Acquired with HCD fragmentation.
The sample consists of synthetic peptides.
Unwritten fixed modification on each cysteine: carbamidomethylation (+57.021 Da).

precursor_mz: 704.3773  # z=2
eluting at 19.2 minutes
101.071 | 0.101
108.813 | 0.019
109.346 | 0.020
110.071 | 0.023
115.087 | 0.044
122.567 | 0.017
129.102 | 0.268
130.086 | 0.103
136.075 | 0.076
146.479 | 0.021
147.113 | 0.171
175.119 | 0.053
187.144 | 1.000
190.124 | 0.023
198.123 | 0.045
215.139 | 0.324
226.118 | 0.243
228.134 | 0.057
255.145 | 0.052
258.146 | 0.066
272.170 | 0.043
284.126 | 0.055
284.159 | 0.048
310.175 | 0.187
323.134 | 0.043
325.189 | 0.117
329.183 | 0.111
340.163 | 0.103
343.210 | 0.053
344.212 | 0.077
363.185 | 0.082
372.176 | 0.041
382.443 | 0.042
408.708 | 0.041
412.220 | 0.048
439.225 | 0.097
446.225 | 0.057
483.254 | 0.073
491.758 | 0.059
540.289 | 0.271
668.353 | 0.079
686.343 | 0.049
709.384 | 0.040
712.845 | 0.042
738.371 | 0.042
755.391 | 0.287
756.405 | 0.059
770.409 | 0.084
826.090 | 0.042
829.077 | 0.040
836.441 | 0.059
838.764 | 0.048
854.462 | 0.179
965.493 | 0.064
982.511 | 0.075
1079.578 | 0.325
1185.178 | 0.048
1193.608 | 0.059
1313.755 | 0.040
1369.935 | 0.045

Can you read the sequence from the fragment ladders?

Precursor neutral mass is 1406.740 Da (m/z 704.3773, charge state 2+).

y ions in order from the C-terminus, measured from water plus a proton (19.018):
y1 147.113: +128.095 = K
y2 310.175: +163.062 = Y
y3 439.225: +129.050 = E
y5 668.353: +229.128 = maybe K + T; order not shown
y6 755.391: +87.038 = S
y7 854.462: +99.071 = V
y8 982.511: +128.049 = Q
y9 1079.578: +97.067 = P
y10 1193.608: +114.030 = N
From the last y ion to the whole peptide (MH+): 214.14 = maybe L/I + T; order not shown

The b series is read from the N-terminus and starts from a proton (1.007):
b2 215.139: +214.132 = maybe L/I + T; order not shown
b3 329.183: +114.044 = N

Reading, N- to C-terminus: [gap 214.132]NPQVS[gap 229.128]EYK (unresolved stretches are given as masses).

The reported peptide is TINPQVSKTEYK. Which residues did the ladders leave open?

214.132 = TI (calculated 214.132)
229.128 = KT (calculated 229.143)
Total: 1406.741 Da calculated, 1406.740 Da from the precursor.

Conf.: secure, 99%
Fragment assignments:
147.113 y1
310.175 y2
439.225 y3
668.353 y5
755.391 y6
854.462 y7
982.511 y8
491.758 y8++
1079.578 y9
540.289 y9++
1193.608 y10
215.139 b2
329.183 b3
129.102 y1-H2O
130.086 y1-NH3
738.371 y6-NH3
836.441 y7-H2O
965.493 y8-NH3
483.254 y8-NH3++
187.144 a2
198.123 internal PQ-CO
226.118 internal PQ
228.134 internal IN
325.189 internal INP
340.163 internal NPQ
412.220 internal PQVS
446.225 internal SKTE
101.071 immonium Q
136.075 immonium Y